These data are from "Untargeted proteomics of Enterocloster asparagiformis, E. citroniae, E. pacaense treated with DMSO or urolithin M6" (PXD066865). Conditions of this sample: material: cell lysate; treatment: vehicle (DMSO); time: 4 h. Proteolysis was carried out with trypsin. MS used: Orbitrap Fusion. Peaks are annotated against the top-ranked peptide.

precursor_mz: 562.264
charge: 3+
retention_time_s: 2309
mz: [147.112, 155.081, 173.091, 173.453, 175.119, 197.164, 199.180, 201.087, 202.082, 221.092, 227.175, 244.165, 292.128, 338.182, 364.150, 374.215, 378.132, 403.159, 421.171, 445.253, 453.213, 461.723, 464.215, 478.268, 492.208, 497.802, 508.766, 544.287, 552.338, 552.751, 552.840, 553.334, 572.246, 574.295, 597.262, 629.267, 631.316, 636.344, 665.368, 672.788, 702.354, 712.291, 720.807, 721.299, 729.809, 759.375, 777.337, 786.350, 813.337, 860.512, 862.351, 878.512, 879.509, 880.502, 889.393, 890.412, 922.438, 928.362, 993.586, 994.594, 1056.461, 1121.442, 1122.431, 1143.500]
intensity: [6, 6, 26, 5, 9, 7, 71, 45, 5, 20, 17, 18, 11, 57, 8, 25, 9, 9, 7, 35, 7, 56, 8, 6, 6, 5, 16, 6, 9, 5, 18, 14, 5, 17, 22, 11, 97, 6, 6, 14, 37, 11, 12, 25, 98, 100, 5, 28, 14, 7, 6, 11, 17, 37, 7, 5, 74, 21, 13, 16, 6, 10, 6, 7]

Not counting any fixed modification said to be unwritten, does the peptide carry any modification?
Yes, the peptide is modified: deamidation on N8.

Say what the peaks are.
175.119,y1
338.182,y2
453.213,y3
597.262,y5
712.291,y6
813.337,y7
928.362,y8
1056.461,y9
1143.500,y10
572.246,y10++
629.267,y11++
672.788,y12++
729.809,y13++
786.350,y14++
227.175,b2
720.807,y13-H2O++
721.299,y13-NH3++
777.337,y14-H2O++
199.180,a2
403.159,int. NSNS

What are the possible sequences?
IINSNSKN(deam)TDGSDYR
Certainty: firm

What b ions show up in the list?
b2.